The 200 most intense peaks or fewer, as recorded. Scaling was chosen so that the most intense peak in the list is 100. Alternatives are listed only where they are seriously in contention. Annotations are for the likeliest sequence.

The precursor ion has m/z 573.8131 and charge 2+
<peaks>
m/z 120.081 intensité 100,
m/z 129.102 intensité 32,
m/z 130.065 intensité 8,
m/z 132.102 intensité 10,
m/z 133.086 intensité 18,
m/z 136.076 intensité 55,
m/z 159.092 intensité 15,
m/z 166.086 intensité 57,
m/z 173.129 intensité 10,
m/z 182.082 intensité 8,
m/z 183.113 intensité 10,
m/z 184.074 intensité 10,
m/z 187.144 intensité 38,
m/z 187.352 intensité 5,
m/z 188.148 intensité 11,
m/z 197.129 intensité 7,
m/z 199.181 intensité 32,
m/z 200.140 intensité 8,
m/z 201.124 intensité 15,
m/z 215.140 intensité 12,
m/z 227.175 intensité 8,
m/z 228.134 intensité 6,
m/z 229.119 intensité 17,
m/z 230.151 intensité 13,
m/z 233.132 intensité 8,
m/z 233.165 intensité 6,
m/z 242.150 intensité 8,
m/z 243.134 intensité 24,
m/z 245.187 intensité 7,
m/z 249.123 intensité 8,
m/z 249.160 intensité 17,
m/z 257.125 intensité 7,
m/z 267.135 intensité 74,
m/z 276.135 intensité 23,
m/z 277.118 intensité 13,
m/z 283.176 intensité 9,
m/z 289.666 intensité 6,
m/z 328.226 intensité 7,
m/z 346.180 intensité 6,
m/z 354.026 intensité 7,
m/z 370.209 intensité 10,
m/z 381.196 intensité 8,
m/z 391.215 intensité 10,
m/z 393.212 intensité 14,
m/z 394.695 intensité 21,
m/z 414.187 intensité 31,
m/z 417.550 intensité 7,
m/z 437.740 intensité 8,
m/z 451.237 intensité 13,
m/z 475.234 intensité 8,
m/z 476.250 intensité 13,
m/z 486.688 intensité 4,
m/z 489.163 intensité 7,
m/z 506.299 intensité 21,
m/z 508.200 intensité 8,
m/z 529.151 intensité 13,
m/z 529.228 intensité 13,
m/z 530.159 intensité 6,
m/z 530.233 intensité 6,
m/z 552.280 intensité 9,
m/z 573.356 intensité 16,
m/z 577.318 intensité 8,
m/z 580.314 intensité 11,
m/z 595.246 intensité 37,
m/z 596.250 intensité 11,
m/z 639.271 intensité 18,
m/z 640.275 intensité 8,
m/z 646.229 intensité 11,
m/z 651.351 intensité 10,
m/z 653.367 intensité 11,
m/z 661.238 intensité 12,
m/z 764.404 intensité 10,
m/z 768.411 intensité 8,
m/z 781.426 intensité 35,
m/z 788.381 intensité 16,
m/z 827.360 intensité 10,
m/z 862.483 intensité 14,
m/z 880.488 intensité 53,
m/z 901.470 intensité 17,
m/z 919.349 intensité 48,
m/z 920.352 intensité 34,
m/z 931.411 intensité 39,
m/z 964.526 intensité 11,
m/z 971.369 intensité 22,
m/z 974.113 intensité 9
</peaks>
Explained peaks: 120.081 = Imm-F, 267.135 = y(2), 166.086 = y(1), 136.076 = Imm-Y, 880.488 = b(7), 781.426 = b(6), 506.299 = b(4), 862.483 = b(7)-H2O, 393.212 = b(3), 476.250 = y(4)-H2O, 230.151 = b(2), 653.367 = b(5), 764.404 = b(6)-NH3, 391.215 = b(6)++, 552.280 = internal-YLFQ, 249.123 = y(2)-H2O
Best hit: TKYLFQVTF, confident
PTMs: none | Molecular formula: C57H83N11O14 | Mass error: -0.4 ppm | Matched intensity: 34% | Backbone bonds with an ion: 7 of 8 | Protein match: Unconventional myosin-Vc (MYO5C, Q9NQX4) | Protein positions: 1708-1716 | Neutral mass: 1145.612 Da | Residues whose order the peaks leave open: T1-K2

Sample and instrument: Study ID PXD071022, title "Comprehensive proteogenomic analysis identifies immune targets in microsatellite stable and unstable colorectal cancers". The sample was prepared from Homo sapiens. There was no protease digestion in this experiment. The instrument was Orbitrap Ascend.